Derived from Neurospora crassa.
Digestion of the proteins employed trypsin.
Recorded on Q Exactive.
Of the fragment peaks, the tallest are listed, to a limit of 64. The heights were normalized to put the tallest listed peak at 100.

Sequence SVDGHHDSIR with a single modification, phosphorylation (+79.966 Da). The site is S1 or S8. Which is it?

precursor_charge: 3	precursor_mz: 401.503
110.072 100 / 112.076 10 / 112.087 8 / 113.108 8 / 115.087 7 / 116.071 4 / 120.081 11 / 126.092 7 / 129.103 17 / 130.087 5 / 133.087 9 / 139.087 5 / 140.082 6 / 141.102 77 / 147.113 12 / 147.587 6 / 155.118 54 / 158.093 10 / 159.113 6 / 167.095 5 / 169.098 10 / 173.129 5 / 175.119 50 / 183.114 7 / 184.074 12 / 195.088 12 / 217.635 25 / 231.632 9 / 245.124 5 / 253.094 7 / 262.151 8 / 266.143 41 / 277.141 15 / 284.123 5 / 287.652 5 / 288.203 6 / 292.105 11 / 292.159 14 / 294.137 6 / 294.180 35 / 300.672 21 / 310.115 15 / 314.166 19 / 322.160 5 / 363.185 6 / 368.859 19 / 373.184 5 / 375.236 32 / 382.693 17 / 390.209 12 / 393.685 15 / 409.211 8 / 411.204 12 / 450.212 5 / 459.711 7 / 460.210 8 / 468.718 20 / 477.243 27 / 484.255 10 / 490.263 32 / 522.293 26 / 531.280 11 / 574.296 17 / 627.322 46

What is seen for y3 at 375.236, y4 at 490.263 and y5 at 627.322 fits S1 and does not fit S8. The residue carrying it is S1: S(+79.97)VDGHHDSIR.

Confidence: very high
Peak labels: 110.072 [imm H], 112.087 [imm R-NH3], 158.093 [y1-NH3], 169.098 [b2-H3PO4], 175.119 [y1], 284.123 [b3-H3PO4], 288.203 [y2], 310.115 [internal DGH], 314.166 [y5++], 375.236 [y3], 382.693 [y6++], 411.204 [y7++], 459.711 [y8-H2O++], 468.718 [y8++], 490.263 [y4], 627.322 [y5]